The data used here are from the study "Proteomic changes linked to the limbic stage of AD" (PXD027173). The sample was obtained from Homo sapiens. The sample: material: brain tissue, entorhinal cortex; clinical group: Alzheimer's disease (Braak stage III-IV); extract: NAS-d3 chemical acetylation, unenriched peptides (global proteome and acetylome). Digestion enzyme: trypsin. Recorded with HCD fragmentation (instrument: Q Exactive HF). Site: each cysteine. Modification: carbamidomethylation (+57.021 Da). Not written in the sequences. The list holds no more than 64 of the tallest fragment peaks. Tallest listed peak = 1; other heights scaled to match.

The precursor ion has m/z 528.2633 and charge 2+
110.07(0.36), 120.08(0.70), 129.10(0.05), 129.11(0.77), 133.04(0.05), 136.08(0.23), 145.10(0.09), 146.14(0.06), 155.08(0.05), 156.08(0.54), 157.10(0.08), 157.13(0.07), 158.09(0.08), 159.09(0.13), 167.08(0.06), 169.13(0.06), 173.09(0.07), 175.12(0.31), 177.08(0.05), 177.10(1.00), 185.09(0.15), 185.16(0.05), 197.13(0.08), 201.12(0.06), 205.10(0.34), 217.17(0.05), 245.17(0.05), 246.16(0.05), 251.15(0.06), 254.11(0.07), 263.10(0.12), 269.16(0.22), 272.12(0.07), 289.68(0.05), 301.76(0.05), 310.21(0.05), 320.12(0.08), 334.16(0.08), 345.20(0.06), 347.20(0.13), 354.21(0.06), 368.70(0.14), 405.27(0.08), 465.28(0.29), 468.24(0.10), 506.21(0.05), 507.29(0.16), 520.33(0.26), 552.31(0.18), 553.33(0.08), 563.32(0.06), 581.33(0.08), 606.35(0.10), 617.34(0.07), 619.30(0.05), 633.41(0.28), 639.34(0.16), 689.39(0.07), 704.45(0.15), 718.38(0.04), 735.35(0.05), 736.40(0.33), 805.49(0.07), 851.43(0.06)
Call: GFDPSSPVLH
Assignment confidence: 99%
PTMs: none
Molecular formula: C48H70N12O15
Residues whose order the peaks leave open: G1-F2, P7-V8
Marked peaks: 110.07 [imm H], 120.08 [imm F], 156.08 [y1], 157.10 [internal PS-CO], 167.08 [internal PS-H2O], 169.13 [internal PV-CO], 177.10 [a2], 185.09 [internal PS], 197.13 [internal PV], 205.10 [b2], 251.15 [y2-H2O], 254.11 [internal PSS-H2O], 263.10 [internal FD], 269.16 [y2], 272.12 [internal PSS], 310.21 [internal PVL], 320.12 [b3], 368.70 [y7^2], 465.28 [y4], 468.24 [internal PSSPV], 552.31 [y5], 581.33 [internal PSSPVL], 639.34 [y6], 718.38 [y7-H2O], 736.40 [y7], 851.43 [y8]